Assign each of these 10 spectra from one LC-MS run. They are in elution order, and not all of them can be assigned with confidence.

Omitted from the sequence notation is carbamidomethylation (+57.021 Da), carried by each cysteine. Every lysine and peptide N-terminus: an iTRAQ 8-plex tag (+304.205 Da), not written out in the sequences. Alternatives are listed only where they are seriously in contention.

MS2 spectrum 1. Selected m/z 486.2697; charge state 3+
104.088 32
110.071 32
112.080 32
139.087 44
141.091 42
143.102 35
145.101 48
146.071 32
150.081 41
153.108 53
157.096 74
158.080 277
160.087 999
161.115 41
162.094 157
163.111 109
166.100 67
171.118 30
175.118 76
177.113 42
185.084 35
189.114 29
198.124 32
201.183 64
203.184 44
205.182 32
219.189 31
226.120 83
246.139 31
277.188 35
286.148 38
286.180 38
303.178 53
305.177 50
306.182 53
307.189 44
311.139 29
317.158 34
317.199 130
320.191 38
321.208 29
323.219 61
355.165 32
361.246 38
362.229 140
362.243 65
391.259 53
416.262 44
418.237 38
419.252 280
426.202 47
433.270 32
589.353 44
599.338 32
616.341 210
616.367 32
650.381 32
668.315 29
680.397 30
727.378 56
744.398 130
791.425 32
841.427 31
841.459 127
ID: unknown
Precursor neutral mass: 1455.787 Da

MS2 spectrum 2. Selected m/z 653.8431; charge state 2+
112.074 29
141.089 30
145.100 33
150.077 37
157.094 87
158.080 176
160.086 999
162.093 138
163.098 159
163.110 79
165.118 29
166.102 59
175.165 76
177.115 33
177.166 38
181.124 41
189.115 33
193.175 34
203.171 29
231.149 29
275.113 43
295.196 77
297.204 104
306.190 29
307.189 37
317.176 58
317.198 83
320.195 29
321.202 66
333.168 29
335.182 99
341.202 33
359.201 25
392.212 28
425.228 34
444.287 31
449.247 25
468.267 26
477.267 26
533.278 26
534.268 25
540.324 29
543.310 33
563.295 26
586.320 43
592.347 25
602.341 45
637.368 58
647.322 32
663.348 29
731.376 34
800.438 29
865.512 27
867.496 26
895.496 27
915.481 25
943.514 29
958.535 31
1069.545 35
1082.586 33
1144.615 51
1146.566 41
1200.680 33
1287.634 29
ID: unassigned
Precursor neutral mass: 1305.672 Da

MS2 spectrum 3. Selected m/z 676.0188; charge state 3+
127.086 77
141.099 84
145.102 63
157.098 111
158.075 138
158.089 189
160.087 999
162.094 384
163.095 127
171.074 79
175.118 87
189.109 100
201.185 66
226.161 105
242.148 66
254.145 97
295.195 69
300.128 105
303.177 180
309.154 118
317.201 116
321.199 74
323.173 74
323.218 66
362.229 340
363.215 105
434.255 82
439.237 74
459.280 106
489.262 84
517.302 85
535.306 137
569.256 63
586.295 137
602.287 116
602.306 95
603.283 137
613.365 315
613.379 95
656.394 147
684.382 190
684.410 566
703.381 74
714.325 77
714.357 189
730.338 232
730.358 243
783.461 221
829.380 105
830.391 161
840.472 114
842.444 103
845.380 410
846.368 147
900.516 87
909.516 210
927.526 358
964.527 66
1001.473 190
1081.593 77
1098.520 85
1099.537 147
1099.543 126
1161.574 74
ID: no confident match
Precursor neutral mass: 2025.035 Da

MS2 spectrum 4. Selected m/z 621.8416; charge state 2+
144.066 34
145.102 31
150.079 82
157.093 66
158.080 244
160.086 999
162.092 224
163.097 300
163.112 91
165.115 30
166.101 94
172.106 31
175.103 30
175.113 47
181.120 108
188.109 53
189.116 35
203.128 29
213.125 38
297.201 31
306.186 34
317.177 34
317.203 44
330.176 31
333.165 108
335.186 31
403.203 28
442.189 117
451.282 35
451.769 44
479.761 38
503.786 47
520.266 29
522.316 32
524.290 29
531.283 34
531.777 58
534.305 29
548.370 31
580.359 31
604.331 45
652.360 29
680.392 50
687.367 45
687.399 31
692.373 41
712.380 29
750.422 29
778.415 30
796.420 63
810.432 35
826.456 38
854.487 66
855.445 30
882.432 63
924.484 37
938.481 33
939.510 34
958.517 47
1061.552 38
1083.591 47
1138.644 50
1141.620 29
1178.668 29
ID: unidentified
Precursor neutral mass: 1241.669 Da

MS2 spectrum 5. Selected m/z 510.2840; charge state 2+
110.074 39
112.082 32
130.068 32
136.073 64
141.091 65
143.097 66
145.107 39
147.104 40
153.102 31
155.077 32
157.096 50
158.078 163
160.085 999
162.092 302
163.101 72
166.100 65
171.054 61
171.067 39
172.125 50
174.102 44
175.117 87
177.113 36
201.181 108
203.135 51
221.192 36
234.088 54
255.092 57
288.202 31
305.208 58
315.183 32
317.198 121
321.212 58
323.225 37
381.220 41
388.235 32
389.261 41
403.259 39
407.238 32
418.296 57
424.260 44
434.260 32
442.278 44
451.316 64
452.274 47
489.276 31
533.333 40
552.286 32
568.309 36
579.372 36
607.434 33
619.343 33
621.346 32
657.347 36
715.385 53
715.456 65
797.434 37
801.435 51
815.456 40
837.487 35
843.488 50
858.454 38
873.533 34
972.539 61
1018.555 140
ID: unknown
Precursor neutral mass: 1018.553 Da

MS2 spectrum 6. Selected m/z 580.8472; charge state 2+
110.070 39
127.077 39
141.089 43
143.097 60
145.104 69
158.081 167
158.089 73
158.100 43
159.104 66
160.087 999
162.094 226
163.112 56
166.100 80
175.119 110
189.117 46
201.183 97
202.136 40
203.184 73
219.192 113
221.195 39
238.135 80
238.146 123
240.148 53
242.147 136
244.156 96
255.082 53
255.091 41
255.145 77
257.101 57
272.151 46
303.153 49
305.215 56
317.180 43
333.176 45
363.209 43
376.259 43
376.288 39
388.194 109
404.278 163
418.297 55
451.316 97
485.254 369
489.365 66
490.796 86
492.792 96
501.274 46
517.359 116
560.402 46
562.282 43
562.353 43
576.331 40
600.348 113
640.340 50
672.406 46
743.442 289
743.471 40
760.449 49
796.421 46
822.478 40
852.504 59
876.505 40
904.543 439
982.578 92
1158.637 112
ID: not identified
Precursor neutral mass: 1159.680 Da

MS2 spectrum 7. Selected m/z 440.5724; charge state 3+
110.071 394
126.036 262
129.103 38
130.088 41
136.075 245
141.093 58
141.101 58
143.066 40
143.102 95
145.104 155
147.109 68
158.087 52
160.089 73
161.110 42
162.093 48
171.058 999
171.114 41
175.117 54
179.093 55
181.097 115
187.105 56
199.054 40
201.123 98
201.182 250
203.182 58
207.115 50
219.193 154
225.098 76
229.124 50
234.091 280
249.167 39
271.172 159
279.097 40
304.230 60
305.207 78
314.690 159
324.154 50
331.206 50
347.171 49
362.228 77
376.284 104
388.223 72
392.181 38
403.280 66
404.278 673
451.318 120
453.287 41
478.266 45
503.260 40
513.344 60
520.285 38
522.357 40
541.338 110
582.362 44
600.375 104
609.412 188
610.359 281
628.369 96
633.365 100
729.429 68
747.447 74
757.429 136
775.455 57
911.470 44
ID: unknown
Precursor neutral mass: 1318.695 Da

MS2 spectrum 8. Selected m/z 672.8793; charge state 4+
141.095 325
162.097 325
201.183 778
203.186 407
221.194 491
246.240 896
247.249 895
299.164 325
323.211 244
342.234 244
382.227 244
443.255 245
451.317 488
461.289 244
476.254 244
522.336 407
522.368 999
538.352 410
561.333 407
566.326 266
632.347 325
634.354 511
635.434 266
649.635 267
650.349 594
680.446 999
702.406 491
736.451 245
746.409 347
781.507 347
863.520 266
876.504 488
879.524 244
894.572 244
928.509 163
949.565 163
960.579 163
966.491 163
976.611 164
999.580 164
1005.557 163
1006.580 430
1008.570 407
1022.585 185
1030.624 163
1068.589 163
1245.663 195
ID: no peptide assigned
Precursor neutral mass: 2687.488 Da

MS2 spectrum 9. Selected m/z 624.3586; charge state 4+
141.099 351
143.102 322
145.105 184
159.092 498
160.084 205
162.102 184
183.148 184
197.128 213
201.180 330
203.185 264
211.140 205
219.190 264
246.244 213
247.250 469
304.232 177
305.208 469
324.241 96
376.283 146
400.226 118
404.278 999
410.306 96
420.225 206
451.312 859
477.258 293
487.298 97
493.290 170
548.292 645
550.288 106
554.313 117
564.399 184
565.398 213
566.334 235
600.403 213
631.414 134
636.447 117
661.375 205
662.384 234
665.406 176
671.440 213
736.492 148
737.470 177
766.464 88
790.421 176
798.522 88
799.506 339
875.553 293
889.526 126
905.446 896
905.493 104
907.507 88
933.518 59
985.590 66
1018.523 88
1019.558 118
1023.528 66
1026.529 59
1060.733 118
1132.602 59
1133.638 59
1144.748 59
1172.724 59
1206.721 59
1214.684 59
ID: unknown
Precursor neutral mass: 2493.405 Da

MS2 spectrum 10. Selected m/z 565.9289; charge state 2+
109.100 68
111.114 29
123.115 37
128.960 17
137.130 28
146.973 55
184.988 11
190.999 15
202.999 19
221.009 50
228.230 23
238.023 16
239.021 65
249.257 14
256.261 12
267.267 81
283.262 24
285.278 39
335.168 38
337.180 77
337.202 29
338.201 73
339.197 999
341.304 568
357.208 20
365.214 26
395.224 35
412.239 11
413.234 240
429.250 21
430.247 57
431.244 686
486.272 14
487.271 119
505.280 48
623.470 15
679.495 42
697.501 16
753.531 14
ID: no reliable match
Precursor neutral mass: 1129.843 Da

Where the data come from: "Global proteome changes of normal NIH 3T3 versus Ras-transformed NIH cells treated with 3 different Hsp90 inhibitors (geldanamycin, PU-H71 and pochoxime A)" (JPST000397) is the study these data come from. Species sampled: Mus musculus. Sample details: material: cultured fibroblast cells; time: 24 h treatment; medium: DMEM with 10% fetal bovine serum; mixed in run: normal NIH-3T3 and Ras-transformed NIH-3T3 cells treated with vehicle (DMSO), geldanamycin, PU-H71 or pochoxime A. The proteins were cleaved with trypsin. The spectra were recorded on TripleTOF 5600.